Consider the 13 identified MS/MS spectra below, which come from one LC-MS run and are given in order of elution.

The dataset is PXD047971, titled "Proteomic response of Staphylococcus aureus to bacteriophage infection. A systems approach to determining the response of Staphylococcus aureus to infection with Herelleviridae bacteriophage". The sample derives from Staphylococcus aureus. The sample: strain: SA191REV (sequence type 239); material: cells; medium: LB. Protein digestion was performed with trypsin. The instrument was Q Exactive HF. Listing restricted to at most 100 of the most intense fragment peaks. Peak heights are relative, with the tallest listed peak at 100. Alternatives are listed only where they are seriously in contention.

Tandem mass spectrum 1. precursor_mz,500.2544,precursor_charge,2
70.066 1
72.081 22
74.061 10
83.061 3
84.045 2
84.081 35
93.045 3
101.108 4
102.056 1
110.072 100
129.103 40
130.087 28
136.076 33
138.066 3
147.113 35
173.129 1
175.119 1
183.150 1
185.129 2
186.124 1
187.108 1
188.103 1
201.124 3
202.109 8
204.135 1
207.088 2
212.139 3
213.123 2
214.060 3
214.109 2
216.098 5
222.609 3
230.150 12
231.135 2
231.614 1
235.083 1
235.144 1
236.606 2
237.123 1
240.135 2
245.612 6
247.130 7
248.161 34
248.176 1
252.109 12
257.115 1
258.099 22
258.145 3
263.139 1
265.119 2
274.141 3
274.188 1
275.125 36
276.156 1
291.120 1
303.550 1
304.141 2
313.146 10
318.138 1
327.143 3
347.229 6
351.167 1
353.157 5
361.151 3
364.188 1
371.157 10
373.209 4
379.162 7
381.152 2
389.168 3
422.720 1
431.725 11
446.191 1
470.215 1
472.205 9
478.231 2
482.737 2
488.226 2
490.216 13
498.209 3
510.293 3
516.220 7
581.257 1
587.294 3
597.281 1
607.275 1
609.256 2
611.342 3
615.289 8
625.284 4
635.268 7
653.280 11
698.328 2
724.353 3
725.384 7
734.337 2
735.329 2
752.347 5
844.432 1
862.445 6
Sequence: HHNTYVTK [confident, 99%]
Chemical formula: C44H66N14O13; Precursor mass error: +0.9 ppm; Explained intensity: 81%
Matched peaks: imm V (72.081) | imm T (74.061) | imm K-NH3 (84.081) | imm K (101.108) | imm H (110.072) | y1-H2O (129.103) | y1-NH3 (130.087) | imm Y (136.076) | y1 (147.113) | int VT-CO (173.129) | int NT-CO (188.103) | int VT (201.124) | int NT (216.098) | y2-H2O (230.150) | y2-NH3 (231.135) | int YV-CO (235.144) | b4-H2O++ (236.606) | int TY-CO (237.123) | b4++ (245.612) | a2 (247.130) | y2 (248.161) | int HN (252.109) | b2-H2O (257.115) | int YV (263.139) | int TY (265.119) | b2 (275.125) | b5-H2O++ (318.138) | b5++ (327.143) | y3 (347.229) | int HNT (353.157) | int NTY-H2O (361.151) | int TYV (364.188) | b3-H2O (371.157) | int NTY (379.162) | b3 (389.168) | y7-H2O++ (422.720) | y7++ (431.725) | b4-H2O (472.205) | int NTYV (478.231) | b4 (490.216) | y4 (510.293) | int HNTY (516.220) | y5 (611.342) | a5 (625.284) | b5-H2O (635.268) | b5 (653.280) | a6 (724.353) | y6 (725.384) | b6-H2O (734.337) | b6-NH3 (735.329) | b6 (752.347) | y7-H2O (844.432) | y7 (862.445)

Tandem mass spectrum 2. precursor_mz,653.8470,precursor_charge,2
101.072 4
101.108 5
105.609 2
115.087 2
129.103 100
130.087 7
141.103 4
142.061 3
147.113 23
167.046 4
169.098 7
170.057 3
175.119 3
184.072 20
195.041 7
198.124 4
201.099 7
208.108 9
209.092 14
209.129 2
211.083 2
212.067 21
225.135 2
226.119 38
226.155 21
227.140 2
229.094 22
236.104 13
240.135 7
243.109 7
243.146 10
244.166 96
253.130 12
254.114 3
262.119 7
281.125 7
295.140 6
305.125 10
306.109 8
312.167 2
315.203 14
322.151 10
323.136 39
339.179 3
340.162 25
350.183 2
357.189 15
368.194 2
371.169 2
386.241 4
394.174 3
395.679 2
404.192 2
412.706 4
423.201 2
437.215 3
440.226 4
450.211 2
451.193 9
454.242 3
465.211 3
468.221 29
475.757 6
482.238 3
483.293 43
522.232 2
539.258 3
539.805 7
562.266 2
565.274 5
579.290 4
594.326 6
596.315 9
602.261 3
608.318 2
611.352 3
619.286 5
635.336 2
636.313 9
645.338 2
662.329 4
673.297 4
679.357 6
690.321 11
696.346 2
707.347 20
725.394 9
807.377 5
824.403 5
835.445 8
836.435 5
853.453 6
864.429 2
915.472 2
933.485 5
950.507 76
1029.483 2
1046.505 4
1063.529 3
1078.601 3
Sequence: NNKPQNQPAAPK [confident, 99%]
Chemical formula: C55H91N19O18; Precursor mass error: +0.4 ppm; Explained intensity: 69%; From protein: Translation initiation factor IF-2 (infB, P65133); Organism: Staphylococcus aureus
Matched peaks: imm Q (101.072) | imm K (101.108) | y1-H2O (129.103) | y1-NH3 (130.087) | int PA-CO (141.103) | y1 (147.113) | int PA (169.098) | int PQ-CO (198.124) | a2 (201.099) | b2-H2O (211.083) | b2-NH3 (212.067) | int PQ (226.119) | y2-H2O (226.155) | y2-NH3 (227.140) | b2 (229.094) | int PAA (240.135) | int QN (243.109) | int NK (243.146) | y2 (244.166) | y3 (315.203) | b3-H2O (339.179) | b3-NH3 (340.162) | b3 (357.189) | int QPAA (368.194) | int QNQ (371.169) | y4 (386.241) | b7-NH3++ (404.192) | b7++ (412.706) | b4-NH3 (437.215) | b4 (454.242) | int PQNQ (468.221) | y9++ (475.757) | y5 (483.293) | y10++ (539.805) | b5-NH3 (565.274) | y6-NH3 (594.326) | y6 (611.352) | int PQNQPA (636.313) | prec-NH3++ (645.338) | b6 (696.346) | y7 (725.394) | b7-NH3 (807.377) | b7 (824.403) | y8-NH3 (836.435) | y8 (853.453) | y9-NH3 (933.485) | y9 (950.507) | b10-NH3 (1046.505) | b10 (1063.529) | y10 (1078.601)

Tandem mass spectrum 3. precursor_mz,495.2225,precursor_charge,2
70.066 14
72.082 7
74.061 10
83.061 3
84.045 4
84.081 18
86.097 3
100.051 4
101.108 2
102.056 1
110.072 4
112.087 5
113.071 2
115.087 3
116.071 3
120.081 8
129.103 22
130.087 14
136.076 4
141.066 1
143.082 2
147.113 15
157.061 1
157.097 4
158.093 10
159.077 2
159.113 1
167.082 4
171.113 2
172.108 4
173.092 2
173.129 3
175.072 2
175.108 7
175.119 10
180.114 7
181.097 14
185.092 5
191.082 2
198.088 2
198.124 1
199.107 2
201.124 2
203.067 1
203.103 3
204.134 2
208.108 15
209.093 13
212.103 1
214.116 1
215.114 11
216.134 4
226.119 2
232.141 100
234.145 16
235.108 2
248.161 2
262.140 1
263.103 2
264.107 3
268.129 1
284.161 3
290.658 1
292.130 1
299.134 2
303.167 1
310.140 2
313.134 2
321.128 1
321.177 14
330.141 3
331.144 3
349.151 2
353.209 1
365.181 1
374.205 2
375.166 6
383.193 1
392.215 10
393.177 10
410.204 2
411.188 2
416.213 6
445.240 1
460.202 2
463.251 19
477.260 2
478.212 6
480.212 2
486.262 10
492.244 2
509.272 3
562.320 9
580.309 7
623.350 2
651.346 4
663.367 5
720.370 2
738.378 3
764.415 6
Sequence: DSVAHSMDK [fairly confident, 90%]
Chemical formula: C39H64N12O16S; Precursor mass error: +2.1 ppm; Explained intensity: 18%
Matched peaks: imm V (72.082) | imm K-NH3 (84.081) | imm K (101.108) | imm H (110.072) | y1-H2O (129.103) | y1-NH3 (130.087) | y1 (147.113) | a2 (175.072) | b2 (203.067) | y2 (262.140) | b6++ (299.134) | y3-H2O (375.166) | y3 (393.177) | y4 (480.212)

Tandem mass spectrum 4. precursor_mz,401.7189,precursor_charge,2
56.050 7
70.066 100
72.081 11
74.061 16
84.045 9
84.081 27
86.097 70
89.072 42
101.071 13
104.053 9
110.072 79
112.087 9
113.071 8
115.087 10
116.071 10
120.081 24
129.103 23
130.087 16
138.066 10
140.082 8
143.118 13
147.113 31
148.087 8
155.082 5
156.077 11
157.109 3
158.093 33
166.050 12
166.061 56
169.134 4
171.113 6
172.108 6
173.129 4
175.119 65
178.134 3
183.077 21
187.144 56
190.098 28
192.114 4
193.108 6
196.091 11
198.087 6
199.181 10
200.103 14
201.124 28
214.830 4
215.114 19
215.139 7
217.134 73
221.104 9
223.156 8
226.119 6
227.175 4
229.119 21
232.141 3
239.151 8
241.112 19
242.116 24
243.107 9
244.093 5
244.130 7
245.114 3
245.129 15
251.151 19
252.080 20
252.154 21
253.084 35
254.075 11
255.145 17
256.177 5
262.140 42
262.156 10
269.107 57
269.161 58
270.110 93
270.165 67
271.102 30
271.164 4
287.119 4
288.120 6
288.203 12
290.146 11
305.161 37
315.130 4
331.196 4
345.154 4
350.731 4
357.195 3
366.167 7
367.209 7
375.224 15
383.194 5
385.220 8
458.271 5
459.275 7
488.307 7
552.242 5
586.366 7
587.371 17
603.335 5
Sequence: AQDIIDK [fairly confident, 90%]
Chemical formula: C34H59N9O13; Precursor mass error: +0.0 ppm; Explained intensity: 17%; From protein: Peptide chain release factor 2 (prfB, Q99VM1); Organism: Staphylococcus aureus
Matched peaks: imm Q-NH3 (84.045) | imm K-NH3 (84.081) | imm L/I (86.097) | imm Q (101.071) | y1-H2O (129.103) | y1-NH3 (130.087) | y1 (147.113) | a2 (172.108) | b2-NH3 (183.077) | b2 (200.103) | y2-H2O (244.130) | y2-NH3 (245.114) | y2 (262.140) | b3 (315.130) | y6-H2O++ (357.195) | y3 (375.224) | y4 (488.307) | y5 (603.335)

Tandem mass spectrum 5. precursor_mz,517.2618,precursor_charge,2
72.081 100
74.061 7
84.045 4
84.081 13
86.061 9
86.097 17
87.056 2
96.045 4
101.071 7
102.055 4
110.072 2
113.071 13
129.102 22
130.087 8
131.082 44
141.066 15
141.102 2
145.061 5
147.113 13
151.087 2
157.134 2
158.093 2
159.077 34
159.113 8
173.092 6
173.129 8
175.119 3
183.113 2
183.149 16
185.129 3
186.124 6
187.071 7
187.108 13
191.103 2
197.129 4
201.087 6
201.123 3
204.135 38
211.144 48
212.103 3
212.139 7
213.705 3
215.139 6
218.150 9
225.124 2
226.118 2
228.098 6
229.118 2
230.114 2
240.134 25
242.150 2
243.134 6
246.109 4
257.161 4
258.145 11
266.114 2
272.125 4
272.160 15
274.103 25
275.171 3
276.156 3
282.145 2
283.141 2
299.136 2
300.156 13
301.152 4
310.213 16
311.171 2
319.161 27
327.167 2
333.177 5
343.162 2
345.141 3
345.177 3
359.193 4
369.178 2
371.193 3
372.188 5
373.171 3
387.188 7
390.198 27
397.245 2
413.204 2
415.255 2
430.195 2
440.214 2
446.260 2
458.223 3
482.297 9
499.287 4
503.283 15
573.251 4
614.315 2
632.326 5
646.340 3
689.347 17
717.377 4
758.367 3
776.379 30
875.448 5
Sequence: GTVSGEIADGK [confident, 99%]
Chemical formula: C42H72N12O18; Precursor mass error: +0.3 ppm; Explained intensity: 69%; From protein: dITP/XTP pyrophosphatase (SAV1152, P64309); Organism: Staphylococcus aureus
Matched peaks: imm V (72.081) | imm T (74.061) | imm E-H2O (84.045) | imm K-NH3 (84.081) | imm L/I (86.097) | imm E (102.055) | y1-H2O (129.102) | y1-NH3 (130.087) | a2 (131.082) | b2-H2O (141.066) | int SG (145.061) | y1 (147.113) | int IA-CO (157.134) | b2 (159.077) | int TV-CO (173.129) | int TV-H2O (183.113) | int IA (185.129) | y2-H2O (186.124) | int GE (187.071) | y2-NH3 (187.108) | int TV (201.123) | y2 (204.135) | int EI-CO (215.139) | int EI-H2O (225.124) | b3-H2O (240.134) | int EI (243.134) | b3 (258.145) | int SGE (274.103) | int GEI-H2O (282.145) | int GEI (300.156) | y3-H2O (301.152) | y3 (319.161) | b4-H2O (327.167) | b4 (345.177) | int GEIA (371.193) | y4-H2O (372.188) | y4-NH3 (373.171) | int SGEI (387.188) | y4 (390.198) | y5 (503.283) | y6-H2O (614.315) | y6 (632.326) | y7 (689.347) | y8-H2O (758.367) | y8 (776.379) | y9 (875.448)

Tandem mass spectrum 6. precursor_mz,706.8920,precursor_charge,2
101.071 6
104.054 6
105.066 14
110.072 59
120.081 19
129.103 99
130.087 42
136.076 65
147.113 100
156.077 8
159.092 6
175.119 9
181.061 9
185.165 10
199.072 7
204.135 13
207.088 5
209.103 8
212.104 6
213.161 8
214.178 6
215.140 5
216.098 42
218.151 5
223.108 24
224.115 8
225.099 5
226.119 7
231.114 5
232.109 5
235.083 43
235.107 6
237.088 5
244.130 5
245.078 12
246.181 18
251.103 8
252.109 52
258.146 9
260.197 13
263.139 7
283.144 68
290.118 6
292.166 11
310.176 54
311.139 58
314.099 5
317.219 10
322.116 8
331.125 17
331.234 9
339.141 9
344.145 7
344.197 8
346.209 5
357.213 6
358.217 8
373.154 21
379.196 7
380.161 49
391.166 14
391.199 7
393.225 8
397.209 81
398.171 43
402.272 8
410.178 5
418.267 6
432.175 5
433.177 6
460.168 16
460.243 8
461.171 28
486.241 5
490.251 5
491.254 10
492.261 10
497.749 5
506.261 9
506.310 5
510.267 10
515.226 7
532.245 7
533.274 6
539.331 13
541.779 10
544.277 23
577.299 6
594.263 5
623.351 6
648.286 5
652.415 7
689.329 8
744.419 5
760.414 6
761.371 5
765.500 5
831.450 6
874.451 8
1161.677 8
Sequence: NHSATHLLHAALK [confident, 99%]
Chemical formula: C62H101N21O17; Precursor mass error: +0.7 ppm; Explained intensity: 34%; From protein: Alanine--tRNA ligase (alaS, P67010); Organism: Staphylococcus aureus
Matched peaks: imm H (110.072) | y1-H2O (129.103) | y1-NH3 (130.087) | y1 (147.113) | a2 (224.115) | b2-NH3 (235.083) | b2 (252.109) | y2 (260.197) | b3-NH3 (322.116) | y3 (331.234) | b3 (339.141) | int LHAA (393.225) | y4 (402.272) | b4 (410.178) | b9-NH3++ (497.749) | b9++ (506.261) | y5 (539.331) | b10++ (541.779) | b11++ (577.299) | b6 (648.286) | y6 (652.415) | b7 (761.371) | y7 (765.500) | b8 (874.451) | y11 (1161.677)

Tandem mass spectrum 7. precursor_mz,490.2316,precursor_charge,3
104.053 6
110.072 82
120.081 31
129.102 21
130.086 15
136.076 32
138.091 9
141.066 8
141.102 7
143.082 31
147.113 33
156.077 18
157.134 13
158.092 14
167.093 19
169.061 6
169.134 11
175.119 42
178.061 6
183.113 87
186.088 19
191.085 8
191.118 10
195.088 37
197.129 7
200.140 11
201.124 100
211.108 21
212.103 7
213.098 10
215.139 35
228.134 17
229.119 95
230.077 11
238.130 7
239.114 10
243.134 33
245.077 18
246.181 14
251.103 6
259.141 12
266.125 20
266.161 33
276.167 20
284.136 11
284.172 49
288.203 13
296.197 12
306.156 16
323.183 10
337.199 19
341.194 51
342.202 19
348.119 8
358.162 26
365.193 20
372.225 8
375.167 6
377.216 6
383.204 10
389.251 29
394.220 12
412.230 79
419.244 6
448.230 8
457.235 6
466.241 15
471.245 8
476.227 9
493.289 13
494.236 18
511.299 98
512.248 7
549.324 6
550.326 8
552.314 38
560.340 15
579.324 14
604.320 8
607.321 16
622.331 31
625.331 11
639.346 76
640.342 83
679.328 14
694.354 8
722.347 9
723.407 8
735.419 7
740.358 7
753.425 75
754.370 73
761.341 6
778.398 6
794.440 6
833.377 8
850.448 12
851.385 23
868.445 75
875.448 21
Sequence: SMTHHPVMEMIR [fairly confident, 90%]
Chemical formula: C61H101N19O17S3; Precursor mass error: -3.8 ppm; Explained intensity: 9%; From protein: ATP-dependent helicase/deoxyribonuclease subunit B (addB, Q99VC4); Organism: Staphylococcus aureus
Matched peaks: imm M (104.053) | imm H (110.072) | y1-NH3 (158.092) | y1 (175.119) | a2 (191.085) | y2 (288.203) | y3 (419.244) | y5 (679.328) | y6 (778.398) | y7 (875.448)

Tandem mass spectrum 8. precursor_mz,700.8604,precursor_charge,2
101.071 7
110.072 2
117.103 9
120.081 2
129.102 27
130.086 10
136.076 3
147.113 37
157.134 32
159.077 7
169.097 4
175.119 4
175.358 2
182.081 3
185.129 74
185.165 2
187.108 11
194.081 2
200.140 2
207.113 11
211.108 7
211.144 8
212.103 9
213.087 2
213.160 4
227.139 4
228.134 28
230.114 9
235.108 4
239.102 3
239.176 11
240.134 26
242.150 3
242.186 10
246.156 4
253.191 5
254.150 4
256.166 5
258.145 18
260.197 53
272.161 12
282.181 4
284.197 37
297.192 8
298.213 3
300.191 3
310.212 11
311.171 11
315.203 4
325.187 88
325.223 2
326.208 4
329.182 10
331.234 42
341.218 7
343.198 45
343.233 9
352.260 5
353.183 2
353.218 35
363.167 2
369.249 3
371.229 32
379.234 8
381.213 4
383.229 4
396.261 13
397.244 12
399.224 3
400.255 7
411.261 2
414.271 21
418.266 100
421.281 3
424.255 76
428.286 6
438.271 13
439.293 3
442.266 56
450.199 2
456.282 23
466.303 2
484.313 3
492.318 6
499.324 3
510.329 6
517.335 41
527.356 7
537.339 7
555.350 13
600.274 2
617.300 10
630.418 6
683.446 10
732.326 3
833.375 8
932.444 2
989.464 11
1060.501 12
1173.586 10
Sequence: VQLAGVTDQNEAR [fairly confident, 90%]
Chemical formula: C57H97N19O22; Precursor mass error: +0.5 ppm; Explained intensity: 9%
Matched peaks: imm Q (101.071) | y1 (175.119) | a2 (200.140) | b2-NH3 (211.108) | b2 (228.134) | y2 (246.156) | b3 (341.218) | y5-NH3 (600.274) | y5 (617.300) | y6 (732.326) | y7 (833.375) | y8 (932.444) | y9 (989.464) | y10 (1060.501) | y11 (1173.586)

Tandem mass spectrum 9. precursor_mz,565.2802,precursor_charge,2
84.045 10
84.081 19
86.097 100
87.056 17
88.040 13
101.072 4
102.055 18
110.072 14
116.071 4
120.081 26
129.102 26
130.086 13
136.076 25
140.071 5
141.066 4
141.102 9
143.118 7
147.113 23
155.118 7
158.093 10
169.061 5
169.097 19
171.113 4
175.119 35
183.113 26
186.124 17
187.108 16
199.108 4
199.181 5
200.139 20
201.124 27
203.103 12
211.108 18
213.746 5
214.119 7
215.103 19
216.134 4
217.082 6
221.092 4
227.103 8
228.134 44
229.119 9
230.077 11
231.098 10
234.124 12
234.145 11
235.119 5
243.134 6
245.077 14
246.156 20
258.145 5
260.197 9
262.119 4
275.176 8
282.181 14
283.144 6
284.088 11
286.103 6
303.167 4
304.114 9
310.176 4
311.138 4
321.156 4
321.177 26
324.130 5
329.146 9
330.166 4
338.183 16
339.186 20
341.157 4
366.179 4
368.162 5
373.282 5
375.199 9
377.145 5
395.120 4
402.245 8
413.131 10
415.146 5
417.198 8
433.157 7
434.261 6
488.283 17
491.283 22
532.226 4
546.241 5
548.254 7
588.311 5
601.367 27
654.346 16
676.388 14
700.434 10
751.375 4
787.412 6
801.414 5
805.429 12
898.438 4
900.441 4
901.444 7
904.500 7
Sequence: VDNFYGLSSK [confident, 99%]
Chemical formula: C51H76N12O17; Precursor mass error: +0.6 ppm; Explained intensity: 36%
Matched peaks: imm K-NH3 (84.081) | imm L/I (86.097) | imm N (87.056) | imm D (88.040) | imm F (120.081) | y1-H2O (129.102) | y1-NH3 (130.086) | imm Y (136.076) | y1 (147.113) | a2 (187.108) | b2 (215.103) | y2-H2O (216.134) | y2 (234.145) | int GLS (258.145) | y3-H2O (303.167) | b3-H2O (311.138) | y3 (321.177) | b3 (329.146) | int FYG (368.162) | int DNF (377.145) | y4 (434.261) | y5 (491.283) | y6 (654.346) | y7 (801.414) | y8-NH3 (898.438)

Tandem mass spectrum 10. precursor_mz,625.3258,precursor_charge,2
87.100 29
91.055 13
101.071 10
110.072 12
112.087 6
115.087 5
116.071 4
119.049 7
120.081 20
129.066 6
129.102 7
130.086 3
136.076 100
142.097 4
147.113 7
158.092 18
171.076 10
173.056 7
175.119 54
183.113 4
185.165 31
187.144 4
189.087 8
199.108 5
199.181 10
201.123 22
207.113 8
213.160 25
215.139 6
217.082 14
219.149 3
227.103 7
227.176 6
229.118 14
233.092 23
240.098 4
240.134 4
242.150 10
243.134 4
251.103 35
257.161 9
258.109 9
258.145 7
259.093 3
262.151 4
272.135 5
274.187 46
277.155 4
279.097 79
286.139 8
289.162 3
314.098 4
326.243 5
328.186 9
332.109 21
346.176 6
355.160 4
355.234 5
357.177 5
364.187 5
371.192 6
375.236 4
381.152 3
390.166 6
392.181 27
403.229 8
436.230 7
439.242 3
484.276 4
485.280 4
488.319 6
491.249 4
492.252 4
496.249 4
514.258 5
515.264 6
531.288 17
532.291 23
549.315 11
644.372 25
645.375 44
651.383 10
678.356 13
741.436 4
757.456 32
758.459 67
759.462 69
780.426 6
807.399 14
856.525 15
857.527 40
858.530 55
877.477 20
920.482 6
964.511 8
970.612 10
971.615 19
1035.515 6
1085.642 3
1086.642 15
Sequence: DGLSPEYLLSR [confident, 99%]
Chemical formula: C55H88N14O19; Precursor mass error: +1.6 ppm; Explained intensity: 18%; From protein: NAD-dependent protein deacetylase (cobB, P66815); Organism: Staphylococcus aureus
Matched peaks: imm R-NH3 (112.087) | imm Y (136.076) | y1-NH3 (158.092) | b2 (173.056) | y1 (175.119) | a3 (258.145) | y2 (262.151) | b3 (286.139) | b4-H2O (355.160) | y3 (375.236) | y7++ (439.242) | y4 (488.319) | y5 (651.383) | y6 (780.426) | y7 (877.477) | y8 (964.511)
Likely interfering peptide: TDDLEELFNR (2+), giving b2 (217.082) | y2 (289.162) | b3 (332.109) | y3 (436.230) | y4 (549.315) | y5 (678.356) | y6 (807.399) | y7 (920.482) | y8 (1035.515)

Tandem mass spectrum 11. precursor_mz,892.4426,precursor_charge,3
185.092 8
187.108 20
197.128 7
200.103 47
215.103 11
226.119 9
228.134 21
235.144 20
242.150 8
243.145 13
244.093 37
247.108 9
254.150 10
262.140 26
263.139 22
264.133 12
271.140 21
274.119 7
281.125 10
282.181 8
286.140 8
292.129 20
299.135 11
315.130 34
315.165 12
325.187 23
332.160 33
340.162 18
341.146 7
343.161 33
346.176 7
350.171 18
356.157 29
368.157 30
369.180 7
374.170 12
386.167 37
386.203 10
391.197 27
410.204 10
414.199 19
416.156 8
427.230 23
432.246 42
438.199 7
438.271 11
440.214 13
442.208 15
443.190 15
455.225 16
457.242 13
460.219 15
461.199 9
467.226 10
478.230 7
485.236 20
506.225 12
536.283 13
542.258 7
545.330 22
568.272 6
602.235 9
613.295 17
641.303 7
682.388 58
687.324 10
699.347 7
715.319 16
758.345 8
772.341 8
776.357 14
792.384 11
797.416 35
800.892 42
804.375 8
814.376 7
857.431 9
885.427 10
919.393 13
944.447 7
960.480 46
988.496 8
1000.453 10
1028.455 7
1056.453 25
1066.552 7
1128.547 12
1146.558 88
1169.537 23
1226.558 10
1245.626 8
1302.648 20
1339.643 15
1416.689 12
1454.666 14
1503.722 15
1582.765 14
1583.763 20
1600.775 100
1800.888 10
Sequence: AAGADVQYVSIPSNGVWYDHIGIDK [confident, 99%]
Chemical formula: C121H179N31O38; Precursor mass error: +1.2 ppm; Explained intensity: 72%
Matched peaks: int PS (185.092) | int VS (187.108) | b3 (200.103) | int DV (215.103) | int VQ (228.134) | int YV-CO (235.144) | a4 (243.145) | int GAD (244.093) | y2 (262.140) | int YV (263.139) | int QY-CO (264.133) | b4 (271.140) | int PSN-H2O (281.125) | int ADV (286.140) | int QY (292.129) | int PSN (299.135) | int AGAD (315.130) | int YVS-H2O (332.160) | int DVQ (343.161) | int YVS (350.171) | int PSNG (356.157) | b5-H2O (368.157) | b5 (386.167) | int VQY (391.197) | int ADVQ (414.199) | int YDH (416.156) | y4 (432.246) | int PSNGV (455.225) | a6 (457.242) | b6-H2O (467.226) | int QYVS (478.230) | b6 (485.236) | int DVQY (506.225) | y5 (545.330) | int WYDH (602.235) | b7 (613.295) | int PSNGVW (641.303) | y6 (682.388) | b8-H2O (758.345) | b8 (776.357) | y14-NH3++ (792.384) | y7 (797.416) | y14++ (800.892) | y15++ (857.431) | b10-H2O (944.447) | y8 (960.480) | y9-H2O (1128.547) | y9 (1146.558) | y10 (1245.626) | y11 (1302.648) | y12 (1416.689) | y13 (1503.722) | y14-H2O (1582.765) | y14-NH3 (1583.763) | y14 (1600.775) | y16 (1800.888)

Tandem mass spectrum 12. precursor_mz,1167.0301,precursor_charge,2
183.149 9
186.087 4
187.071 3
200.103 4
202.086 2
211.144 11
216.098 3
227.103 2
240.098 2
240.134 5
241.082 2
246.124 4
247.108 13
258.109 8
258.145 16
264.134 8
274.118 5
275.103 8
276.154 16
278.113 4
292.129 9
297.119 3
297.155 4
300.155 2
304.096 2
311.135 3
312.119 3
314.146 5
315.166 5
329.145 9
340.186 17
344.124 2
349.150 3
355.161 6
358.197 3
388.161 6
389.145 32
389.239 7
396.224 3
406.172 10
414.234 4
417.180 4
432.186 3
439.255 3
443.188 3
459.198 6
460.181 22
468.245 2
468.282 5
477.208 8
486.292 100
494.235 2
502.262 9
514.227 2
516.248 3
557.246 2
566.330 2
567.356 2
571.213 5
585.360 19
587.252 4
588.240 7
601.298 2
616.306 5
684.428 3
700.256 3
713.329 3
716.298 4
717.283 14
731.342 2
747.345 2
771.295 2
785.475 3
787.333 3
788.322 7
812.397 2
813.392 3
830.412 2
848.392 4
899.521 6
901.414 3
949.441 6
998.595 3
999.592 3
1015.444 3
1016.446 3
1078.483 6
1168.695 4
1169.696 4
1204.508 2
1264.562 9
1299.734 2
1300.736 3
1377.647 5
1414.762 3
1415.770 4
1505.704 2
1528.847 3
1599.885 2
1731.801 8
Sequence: GLGEMNPEQLWETTMNPETR [fairly confident, 90%]
Chemical formula: C98H153N27O35S2; Precursor mass error: -0.3 ppm; Explained intensity: 9%
Matched peaks: y4 (502.262) | y5 (616.306) | y6 (747.345) | y7 (848.392) | y8 (949.441) | y9 (1078.483) | y10 (1264.562) | y11 (1377.647) | y12 (1505.704) | y14 (1731.801)

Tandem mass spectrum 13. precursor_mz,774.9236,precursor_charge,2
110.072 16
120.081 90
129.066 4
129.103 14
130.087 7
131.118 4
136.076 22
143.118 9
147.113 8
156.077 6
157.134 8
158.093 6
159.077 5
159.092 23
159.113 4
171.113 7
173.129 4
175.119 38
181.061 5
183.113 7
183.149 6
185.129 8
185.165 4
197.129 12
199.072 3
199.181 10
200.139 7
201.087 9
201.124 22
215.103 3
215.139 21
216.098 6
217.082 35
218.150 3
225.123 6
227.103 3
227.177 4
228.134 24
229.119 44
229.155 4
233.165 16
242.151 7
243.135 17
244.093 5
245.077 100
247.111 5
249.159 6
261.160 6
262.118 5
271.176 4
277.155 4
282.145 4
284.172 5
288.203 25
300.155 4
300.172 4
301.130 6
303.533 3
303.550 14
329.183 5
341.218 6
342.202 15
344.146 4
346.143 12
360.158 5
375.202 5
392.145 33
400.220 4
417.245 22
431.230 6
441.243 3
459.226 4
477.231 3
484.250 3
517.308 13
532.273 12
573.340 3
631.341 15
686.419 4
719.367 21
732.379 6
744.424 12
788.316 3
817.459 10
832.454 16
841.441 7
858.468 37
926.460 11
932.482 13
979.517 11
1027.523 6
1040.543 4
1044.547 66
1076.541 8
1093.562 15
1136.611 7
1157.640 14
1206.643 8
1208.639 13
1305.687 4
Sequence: GGLLYIDMIGVLER [fairly confident, 85%]
Chemical formula: C70H117N17O20S; Precursor mass error: -3.6 ppm; Explained intensity: 14%
Matched peaks: imm Y (136.076) | y1-NH3 (158.093) | y1 (175.119) | a3 (200.139) | b3 (228.134) | b4 (341.218) | y3-NH3 (400.220) | y3 (417.245) | y5 (573.340) | y6 (686.419) | y7 (817.459) | y8 (932.482) | y10 (1208.639)
Likely interfering peptide: DEFIWNLVDEIR (2+), giving b2 (245.077) | y2 (288.203) | b3 (392.145) | y4 (532.273) | y5 (631.341) | y6 (744.424) | y7 (858.468) | y8 (1044.547)